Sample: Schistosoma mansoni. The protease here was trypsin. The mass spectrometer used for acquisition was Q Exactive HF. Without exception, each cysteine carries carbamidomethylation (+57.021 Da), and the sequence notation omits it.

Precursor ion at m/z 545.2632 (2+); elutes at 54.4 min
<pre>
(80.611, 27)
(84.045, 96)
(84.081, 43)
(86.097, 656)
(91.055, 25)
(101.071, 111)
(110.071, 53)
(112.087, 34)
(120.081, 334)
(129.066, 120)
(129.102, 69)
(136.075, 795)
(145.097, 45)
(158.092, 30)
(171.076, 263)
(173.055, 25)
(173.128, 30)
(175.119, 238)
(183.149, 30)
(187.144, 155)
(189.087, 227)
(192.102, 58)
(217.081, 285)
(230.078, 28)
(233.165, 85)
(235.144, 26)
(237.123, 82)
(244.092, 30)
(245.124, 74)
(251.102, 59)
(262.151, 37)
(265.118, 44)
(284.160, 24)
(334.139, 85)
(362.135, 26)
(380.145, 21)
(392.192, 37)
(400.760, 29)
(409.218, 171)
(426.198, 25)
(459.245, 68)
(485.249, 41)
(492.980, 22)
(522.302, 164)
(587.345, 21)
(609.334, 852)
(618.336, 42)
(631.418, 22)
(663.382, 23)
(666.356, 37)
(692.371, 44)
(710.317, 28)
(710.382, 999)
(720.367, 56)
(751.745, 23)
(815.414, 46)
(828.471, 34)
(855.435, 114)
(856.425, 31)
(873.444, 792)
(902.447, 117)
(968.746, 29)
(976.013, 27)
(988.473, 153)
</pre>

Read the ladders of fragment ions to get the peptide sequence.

The precursor, m/z 545.2632 with charge state 2+, has neutral mass 1088.512 Da.

In the y series, reading runs from the C-terminus and begins at water plus a proton (19.018):
y1 175.119: +156.101 = R
y2 262.151: +87.032 = S
y3 409.218: +147.067 = F
y4 522.302: +113.084 = L/I
y5 609.334: +87.032 = S
y6 710.382: +101.048 = T
y7 873.444: +163.062 = Y
y8 988.473: +115.029 = D
What is left from the last y ion to MH+: 101.05 = T

b series, N-terminal residue first, counted from a proton (1.007):
b2 217.081: +216.074 = a gap consistent with D + T, or E + S
b3 380.145: +163.064 = Y

The match is the peptide TDYTSLFSR. Its calculated mass is 1088.514 Da. Caveat: nothing in these steps tells L from I.

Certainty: very strong
Assigned peaks: Imm-L/I at 86.097 | Imm-R-NH3 at 112.087 | Imm-F at 120.081 | Imm-Y at 136.075 | y1-NH3 at 158.092 | y1 at 175.119 | a2 at 189.087 | b2 at 217.081 | internal YT-CO at 237.123 | y2-NH3 at 245.124 | y2 at 262.151 | internal YT at 265.118 | b3-H2O at 362.135 | b3 at 380.145 | y3-NH3 at 392.192 | y3 at 409.218 | y4 at 522.302 | y5 at 609.334 | y6-H2O at 692.371 | y6 at 710.382 | y7-H2O at 855.435 | y7-NH3 at 856.425 | y7 at 873.444 | y8 at 988.473